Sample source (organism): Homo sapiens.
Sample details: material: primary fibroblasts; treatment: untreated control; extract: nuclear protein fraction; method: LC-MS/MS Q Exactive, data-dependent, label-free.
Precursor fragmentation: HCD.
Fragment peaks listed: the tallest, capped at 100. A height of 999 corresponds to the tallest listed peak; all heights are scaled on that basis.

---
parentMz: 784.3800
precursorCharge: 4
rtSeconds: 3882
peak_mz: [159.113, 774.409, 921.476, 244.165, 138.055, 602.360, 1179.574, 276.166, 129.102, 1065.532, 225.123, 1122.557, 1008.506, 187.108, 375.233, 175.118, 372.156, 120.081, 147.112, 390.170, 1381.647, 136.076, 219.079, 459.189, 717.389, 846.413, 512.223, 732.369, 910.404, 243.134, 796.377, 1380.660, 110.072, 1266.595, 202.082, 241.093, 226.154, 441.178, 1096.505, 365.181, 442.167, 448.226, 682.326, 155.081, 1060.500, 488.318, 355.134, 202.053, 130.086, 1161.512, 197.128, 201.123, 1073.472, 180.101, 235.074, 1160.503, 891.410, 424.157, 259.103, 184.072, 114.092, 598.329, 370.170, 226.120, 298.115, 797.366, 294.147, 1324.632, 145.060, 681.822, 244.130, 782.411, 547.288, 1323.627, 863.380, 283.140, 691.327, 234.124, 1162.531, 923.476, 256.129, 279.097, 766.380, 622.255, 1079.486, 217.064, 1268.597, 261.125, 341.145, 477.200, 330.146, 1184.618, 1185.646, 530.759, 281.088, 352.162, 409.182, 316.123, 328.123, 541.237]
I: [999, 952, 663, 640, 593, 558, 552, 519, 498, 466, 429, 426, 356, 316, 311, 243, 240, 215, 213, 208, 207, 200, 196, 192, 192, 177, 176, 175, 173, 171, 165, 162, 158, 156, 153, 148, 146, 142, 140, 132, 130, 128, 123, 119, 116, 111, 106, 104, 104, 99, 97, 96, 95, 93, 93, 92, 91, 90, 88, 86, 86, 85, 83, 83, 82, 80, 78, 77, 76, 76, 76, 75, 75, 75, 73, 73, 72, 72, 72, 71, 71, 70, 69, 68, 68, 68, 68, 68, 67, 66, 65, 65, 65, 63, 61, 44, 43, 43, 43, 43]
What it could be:
1. [Acetyl]-SGSSASSVTVTRSYRSVGGSGGGSFGDNLVTR (prob. 90%)
Modifications: acetylation on the N-terminus
Matched intensity: 38%
Backbone bonds with an ion: 14 of 31
From protein: Prelamin-A/C (LMNA, P02545)
Location: 613-644
Protein's organism: Homo sapiens
Ion assignments: 120.08 is Imm-F, 136.08 is Imm-Y, 175.12 is y1, 184.07 is internal GGS-H2O, 202.08 is internal GGS, 244.13 is internal SVG, 259.10 is internal GGSG, 276.17 is y2, 375.23 is y3, 488.32 is y4, 602.36 is y5, 681.82 is y15-H2O++, 682.33 is y15-H2O++ iso1, 717.39 is y6, 774.41 is y7, 921.48 is y8, 1008.51 is y9, 1065.53 is y10, 1122.56 is y11, 1179.57 is y12, 1266.60 is y13, 1323.63 is y14, 1324.63 is y14 iso1